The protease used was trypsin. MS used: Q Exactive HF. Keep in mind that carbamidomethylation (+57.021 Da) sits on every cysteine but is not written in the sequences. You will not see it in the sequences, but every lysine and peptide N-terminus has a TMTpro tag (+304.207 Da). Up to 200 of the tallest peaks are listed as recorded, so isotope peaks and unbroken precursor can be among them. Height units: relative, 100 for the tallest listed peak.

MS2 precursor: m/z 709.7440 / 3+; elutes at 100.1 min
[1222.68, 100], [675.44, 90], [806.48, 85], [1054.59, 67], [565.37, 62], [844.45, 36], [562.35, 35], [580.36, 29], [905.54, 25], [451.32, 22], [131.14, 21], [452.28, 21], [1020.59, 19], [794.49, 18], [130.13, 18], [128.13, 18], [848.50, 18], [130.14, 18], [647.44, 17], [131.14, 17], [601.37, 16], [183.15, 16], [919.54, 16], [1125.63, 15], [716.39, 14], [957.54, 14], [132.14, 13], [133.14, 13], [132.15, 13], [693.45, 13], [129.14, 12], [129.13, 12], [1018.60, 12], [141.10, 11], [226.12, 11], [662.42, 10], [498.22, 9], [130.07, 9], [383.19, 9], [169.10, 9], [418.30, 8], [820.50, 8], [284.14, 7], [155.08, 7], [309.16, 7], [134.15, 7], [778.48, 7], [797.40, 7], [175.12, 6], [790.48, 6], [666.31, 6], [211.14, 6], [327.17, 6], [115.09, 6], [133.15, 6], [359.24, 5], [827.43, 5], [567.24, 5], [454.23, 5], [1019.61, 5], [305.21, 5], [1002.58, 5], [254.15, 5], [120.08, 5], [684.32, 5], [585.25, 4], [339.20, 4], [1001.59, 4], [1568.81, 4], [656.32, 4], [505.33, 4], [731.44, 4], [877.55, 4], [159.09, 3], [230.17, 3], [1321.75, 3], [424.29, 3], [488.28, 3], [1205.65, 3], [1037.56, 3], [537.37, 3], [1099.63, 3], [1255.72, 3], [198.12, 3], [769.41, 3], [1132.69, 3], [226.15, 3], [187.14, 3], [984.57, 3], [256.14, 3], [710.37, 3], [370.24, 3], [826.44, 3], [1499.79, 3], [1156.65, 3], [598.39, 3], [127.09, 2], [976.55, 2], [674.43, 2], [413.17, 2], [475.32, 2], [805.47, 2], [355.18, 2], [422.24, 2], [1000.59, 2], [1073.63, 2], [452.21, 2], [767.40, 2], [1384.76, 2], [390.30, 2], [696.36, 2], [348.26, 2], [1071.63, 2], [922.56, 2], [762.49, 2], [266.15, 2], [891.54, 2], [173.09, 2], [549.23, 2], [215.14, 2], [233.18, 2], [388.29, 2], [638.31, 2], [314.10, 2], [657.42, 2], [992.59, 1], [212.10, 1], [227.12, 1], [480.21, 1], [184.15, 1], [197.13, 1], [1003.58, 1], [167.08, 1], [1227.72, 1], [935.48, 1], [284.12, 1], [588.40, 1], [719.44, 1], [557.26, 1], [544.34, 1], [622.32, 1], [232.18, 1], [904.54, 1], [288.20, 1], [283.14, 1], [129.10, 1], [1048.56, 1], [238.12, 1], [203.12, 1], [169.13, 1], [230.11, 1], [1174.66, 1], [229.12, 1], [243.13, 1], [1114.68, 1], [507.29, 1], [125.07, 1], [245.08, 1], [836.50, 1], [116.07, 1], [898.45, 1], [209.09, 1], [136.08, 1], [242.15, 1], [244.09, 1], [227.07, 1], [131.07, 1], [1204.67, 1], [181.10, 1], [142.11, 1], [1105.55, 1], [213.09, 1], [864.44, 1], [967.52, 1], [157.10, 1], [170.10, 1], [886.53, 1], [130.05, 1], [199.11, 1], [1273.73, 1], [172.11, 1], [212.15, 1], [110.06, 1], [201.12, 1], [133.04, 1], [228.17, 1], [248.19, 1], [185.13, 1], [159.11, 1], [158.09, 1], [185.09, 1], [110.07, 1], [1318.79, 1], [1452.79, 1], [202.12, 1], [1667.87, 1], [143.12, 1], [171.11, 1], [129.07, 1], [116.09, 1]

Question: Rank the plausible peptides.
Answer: LSGIMVPAPIQDLEALR [very strong, 99%]

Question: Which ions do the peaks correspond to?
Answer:
175.12 → y1
288.20 → y2
359.24 → y3
488.28 → y4
601.37 → y5
716.39 → y6
844.45 → y7
957.54 → y8
1054.59 → y9
1125.63 → y10
1222.68 → y11
1321.75 → y12
1452.79 → y13
418.30 → b1
505.33 → b2
562.35 → b3
675.44 → b4
806.48 → b5
905.54 → b6
1073.63 → b8
158.09 → y1-NH3
826.44 → y7-H2O
827.43 → y7-NH3
1037.56 → y9-NH3
1204.67 → y11-H2O
1205.65 → y11-NH3
544.34 → b3-H2O
657.42 → b4-H2O
390.30 → a1
647.44 → a4
778.48 → a5
877.55 → a6
141.10 → internal PA-CO
143.12 → internal GI-CO
169.10 → internal PA
169.13 → internal VP-CO
171.11 → internal GI
183.15 → internal PI-CO
185.13 → internal AL
197.13 → internal VP
201.12 → internal DL-CO
211.14 → internal PI
215.14 → internal LE-CO
229.12 → internal DL
242.15 → internal IQ
243.13 → internal LE
244.09 → internal QD
266.15 → internal PAP
339.20 → internal PIQ
454.23 → internal PIQD
507.29 → internal PAPIQ
622.32 → internal PAPIQD
696.36 → internal PIQDLE
305.21 → whole tag
128.13 → reporter ion
129.13 → reporter ion
129.14 → reporter ion
130.13 → reporter ion
130.14 → reporter ion
131.14 → reporter ion
131.14 → reporter ion
132.14 → reporter ion
132.15 → reporter ion
133.14 → reporter ion
133.15 → reporter ion
134.15 → reporter ion
142.11 → internal PA-CO isotope
170.10 → internal PA isotope
184.15 → internal PI-CO isotope
212.15 → internal PI isotope

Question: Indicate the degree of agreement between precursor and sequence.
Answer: Since the calculated m/z is 709.7437, the error works out to +0.4 ppm.

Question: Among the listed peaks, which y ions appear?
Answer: y1, y2, y3, y4, y5, y6, y7, y8, y9, y10, y11, y12 and y13.

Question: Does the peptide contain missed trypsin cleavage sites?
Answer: Count: 0.

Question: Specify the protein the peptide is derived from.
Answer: Ataxin-10 (Atxn10, Q9ER24), residues 11 to 27.